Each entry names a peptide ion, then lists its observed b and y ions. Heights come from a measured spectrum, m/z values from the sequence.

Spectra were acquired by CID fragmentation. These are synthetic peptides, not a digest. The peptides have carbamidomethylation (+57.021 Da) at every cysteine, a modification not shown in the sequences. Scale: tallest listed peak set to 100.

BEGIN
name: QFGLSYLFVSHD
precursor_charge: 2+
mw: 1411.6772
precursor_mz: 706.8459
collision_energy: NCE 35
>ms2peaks
  moz = 271.104; I = 9; assignment = y(2)
  moz = 276.134; I = 7; assignment = b(2)
  moz = 333.156; I = 4; assignment = b(3)
  moz = 358.136; I = 27; assignment = y(3)
  moz = 359.182; I = 4; assignment = y(6)^2
  moz = 446.240; I = 11; assignment = b(4)
  moz = 457.204; I = 31; assignment = y(4)
  moz = 533.272; I = 4; assignment = b(5)
  moz = 540.772; I = 4; assignment = y(9)^2
  moz = 569.282; I = 4; assignment = y(10)^2
  moz = 604.273; I = 82; assignment = y(5)
  moz = 640.327; I = 20; assignment = b(11)^2
  moz = 642.817; I = 7; assignment = y(11)^2
  moz = 717.357; I = 33; assignment = y(6)
  moz = 809.419; I = 7; assignment = b(7)
  moz = 880.420; I = 44; assignment = y(7)
  moz = 956.488; I = 7; assignment = b(8)
  moz = 967.452; I = 100; assignment = y(8)
  moz = 1055.556; I = 9; assignment = b(9)
  moz = 1080.536; I = 9; assignment = y(9)
  moz = 1137.557; I = 36; assignment = y(10)
  moz = 1142.588; I = 4; assignment = b(10)
END

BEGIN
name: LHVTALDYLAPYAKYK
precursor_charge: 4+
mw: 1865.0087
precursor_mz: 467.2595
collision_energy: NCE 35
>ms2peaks
  moz = 251.150; I = 4; assignment = b(2)
  moz = 261.655; I = 1; assignment = b(5)^2
  moz = 318.197; I = 23; assignment = b(6)^2
  moz = 372.874; I = 59; assignment = y(9)^3
  moz = 375.711; I = 35; assignment = b(7)^2
  moz = 385.216; I = 20; assignment = y(6)^2
  moz = 411.217; I = 51; assignment = y(10)^3
  moz = 420.734; I = 100; assignment = y(7)^2
  moz = 448.911; I = 33; assignment = y(11)^3
  moz = 451.266; I = 2; assignment = b(4)
  moz = 457.243; I = 55; assignment = b(8)^2
  moz = 477.276; I = 59; assignment = y(8)^2
  moz = 513.785; I = 22; assignment = b(9)^2
  moz = 519.621; I = 1; assignment = b(14)^3
  moz = 522.303; I = 21; assignment = b(5)
  moz = 539.296; I = 2; assignment = y(14)^3
  moz = 549.303; I = 6; assignment = b(10)^2
  moz = 558.808; I = 43; assignment = y(9)^2
  moz = 573.975; I = 2; assignment = b(15)^3
  moz = 584.982; I = 3; assignment = y(15)^3
  moz = 616.322; I = 81; assignment = y(10)^2
  moz = 635.388; I = 20; assignment = b(6)
  moz = 672.864; I = 7; assignment = y(11)^2
  moz = 750.414; I = 26; assignment = b(7)
  moz = 769.424; I = 3; assignment = y(6)
  moz = 913.478; I = 7; assignment = b(8)
END

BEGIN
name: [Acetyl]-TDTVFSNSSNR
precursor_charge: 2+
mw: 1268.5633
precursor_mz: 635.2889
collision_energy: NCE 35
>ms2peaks
  moz = 289.162; I = 4; assignment = y(2)
  moz = 332.654; I = 2; assignment = y(6)^2
  moz = 360.140; I = 9; assignment = b(3)
  moz = 376.194; I = 9; assignment = y(3)
  moz = 459.209; I = 47; assignment = b(4)
  moz = 463.226; I = 13; assignment = y(4)
  moz = 506.246; I = 3; assignment = y(9)^2
  moz = 563.760; I = 7; assignment = y(10)^2
  moz = 577.269; I = 13; assignment = y(5)
  moz = 606.277; I = 27; assignment = b(5)
  moz = 664.301; I = 28; assignment = y(6)
  moz = 693.309; I = 11; assignment = b(6)
  moz = 807.352; I = 3; assignment = b(7)
  moz = 811.369; I = 100; assignment = y(7)
  moz = 894.384; I = 9; assignment = b(8)
  moz = 910.438; I = 5; assignment = y(8)
  moz = 981.416; I = 9; assignment = b(9)
  moz = 1011.485; I = 1; assignment = y(9)
  moz = 1095.459; I = 2; assignment = b(10)
END

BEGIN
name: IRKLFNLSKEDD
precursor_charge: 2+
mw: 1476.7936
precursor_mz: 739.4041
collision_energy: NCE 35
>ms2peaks
  moz = 270.192; I = 2; assignment = b(2)
  moz = 398.287; I = 2; assignment = b(3)
  moz = 486.803; I = 3; assignment = b(8)^2
  moz = 506.209; I = 6; assignment = y(4)
  moz = 511.371; I = 3; assignment = b(4)
  moz = 550.851; I = 17; assignment = b(9)^2
  moz = 593.241; I = 9; assignment = y(5)
  moz = 615.372; I = 32; assignment = b(10)^2
  moz = 658.440; I = 8; assignment = b(5)
  moz = 672.885; I = 100; assignment = b(11)^2
  moz = 682.862; I = 5; assignment = y(11)^2
  moz = 706.325; I = 7; assignment = y(6)
  moz = 772.483; I = 6; assignment = b(6)
  moz = 820.368; I = 4; assignment = y(7)
  moz = 885.567; I = 19; assignment = b(7)
  moz = 967.437; I = 3; assignment = y(8)
  moz = 972.599; I = 8; assignment = b(8)
  moz = 1080.521; I = 2; assignment = y(9)
  moz = 1100.694; I = 6; assignment = b(9)
  moz = 1208.616; I = 2; assignment = y(10)
END

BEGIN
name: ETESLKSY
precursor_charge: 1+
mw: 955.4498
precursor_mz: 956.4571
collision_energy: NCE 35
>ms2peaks
  moz = 360.140; I = 3; assignment = b(3)
  moz = 397.208; I = 44; assignment = y(3)
  moz = 447.172; I = 5; assignment = b(4)
  moz = 510.292; I = 10; assignment = y(4)
  moz = 560.256; I = 45; assignment = b(5)
  moz = 597.324; I = 23; assignment = y(5)
  moz = 688.351; I = 22; assignment = b(6)
  moz = 726.367; I = 8; assignment = y(6)
  moz = 775.383; I = 100; assignment = b(7)
  moz = 827.415; I = 19; assignment = y(7)
END

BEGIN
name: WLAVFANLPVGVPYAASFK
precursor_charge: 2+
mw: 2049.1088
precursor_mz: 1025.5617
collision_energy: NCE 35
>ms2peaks
  moz = 371.208; I = 3; assignment = b(3)
  moz = 381.213; I = 2; assignment = y(3)
  moz = 452.250; I = 1; assignment = y(4)
  moz = 470.276; I = 3; assignment = b(4)
  moz = 523.287; I = 2; assignment = y(5)
  moz = 568.311; I = 2; assignment = y(11)^2
  moz = 617.345; I = 3; assignment = b(5)
  moz = 681.874; I = 5; assignment = y(13)^2
  moz = 686.351; I = 2; assignment = y(6)
  moz = 688.382; I = 7; assignment = b(6)
  moz = 783.404; I = 44; assignment = y(7)
  moz = 790.927; I = 3; assignment = y(15)^2
  moz = 802.425; I = 4; assignment = b(7)
  moz = 840.461; I = 3; assignment = y(16)^2
  moz = 882.472; I = 6; assignment = y(8)
  moz = 915.509; I = 25; assignment = b(8)
  moz = 932.522; I = 1; assignment = y(18)^2
  moz = 939.493; I = 18; assignment = y(9)
  moz = 1111.630; I = 6; assignment = b(10)
  moz = 1135.615; I = 100; assignment = y(11)
  moz = 1248.699; I = 10; assignment = y(12)
  moz = 1267.720; I = 17; assignment = b(12)
  moz = 1362.742; I = 14; assignment = y(13)
  moz = 1364.772; I = 3; assignment = b(13)
  moz = 1433.779; I = 12; assignment = y(14)
  moz = 1527.836; I = 3; assignment = b(14)
  moz = 1580.847; I = 10; assignment = y(15)
  moz = 1598.873; I = 3; assignment = b(15)
  moz = 1669.910; I = 2; assignment = b(16)
  moz = 1679.916; I = 3; assignment = y(16)
  moz = 1904.010; I = 1; assignment = b(18)
END

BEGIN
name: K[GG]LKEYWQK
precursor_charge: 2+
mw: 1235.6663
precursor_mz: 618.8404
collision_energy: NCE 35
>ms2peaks
  moz = 275.171; I = 13; assignment = y(2)
  moz = 356.229; I = 45; assignment = b(2)
  moz = 388.719; I = 3; assignment = b(5)^2
  moz = 441.229; I = 2; assignment = y(6)^2
  moz = 461.251; I = 26; assignment = y(3)
  moz = 481.758; I = 27; assignment = b(6)^2
  moz = 484.324; I = 11; assignment = b(3)
  moz = 497.771; I = 3; assignment = y(7)^2
  moz = 545.788; I = 46; assignment = b(7)^2
  moz = 613.367; I = 5; assignment = b(4)
  moz = 624.314; I = 18; assignment = y(4)
  moz = 753.357; I = 48; assignment = y(5)
  moz = 776.430; I = 44; assignment = b(5)
  moz = 881.452; I = 100; assignment = y(6)
  moz = 962.509; I = 87; assignment = b(6)
  moz = 994.536; I = 14; assignment = y(7)
  moz = 1090.568; I = 89; assignment = b(7)
END

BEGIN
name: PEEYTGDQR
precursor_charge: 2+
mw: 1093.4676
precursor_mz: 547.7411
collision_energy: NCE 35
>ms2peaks
  moz = 175.119; I = 2; assignment = y(1)
  moz = 227.103; I = 35; assignment = b(2)
  moz = 303.178; I = 34; assignment = y(2)
  moz = 356.145; I = 33; assignment = b(3)
  moz = 418.204; I = 5; assignment = y(3)
  moz = 475.226; I = 42; assignment = y(4)
  moz = 499.215; I = 1; assignment = y(8)^2
  moz = 519.209; I = 22; assignment = b(4)
  moz = 576.274; I = 54; assignment = y(5)
  moz = 620.256; I = 11; assignment = b(5)
  moz = 677.278; I = 1; assignment = b(6)
  moz = 739.337; I = 54; assignment = y(6)
  moz = 792.305; I = 27; assignment = b(7)
  moz = 868.380; I = 100; assignment = y(7)
  moz = 920.363; I = 2; assignment = b(8)
  moz = 997.422; I = 16; assignment = y(8)
END

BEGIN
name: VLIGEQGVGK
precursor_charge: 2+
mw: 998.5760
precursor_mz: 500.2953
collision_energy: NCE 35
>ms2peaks
  moz = 147.113; I = 1; assignment = y(1)
  moz = 204.134; I = 9; assignment = y(2)
  moz = 213.160; I = 48; assignment = b(2)
  moz = 244.645; I = 1; assignment = y(5)^2
  moz = 303.203; I = 3; assignment = y(3)
  moz = 326.244; I = 12; assignment = b(3)
  moz = 360.224; I = 6; assignment = y(4)
  moz = 383.265; I = 7; assignment = b(4)
  moz = 394.219; I = 75; assignment = y(8)^2
  moz = 450.761; I = 10; assignment = y(9)^2
  moz = 488.283; I = 8; assignment = y(5)
  moz = 512.308; I = 3; assignment = b(5)
  moz = 617.325; I = 8; assignment = y(6)
  moz = 640.366; I = 4; assignment = b(6)
  moz = 674.347; I = 60; assignment = y(7)
  moz = 697.388; I = 2; assignment = b(7)
  moz = 787.431; I = 100; assignment = y(8)
  moz = 796.456; I = 16; assignment = b(8)
  moz = 853.478; I = 5; assignment = b(9)
  moz = 900.515; I = 2; assignment = y(9)
END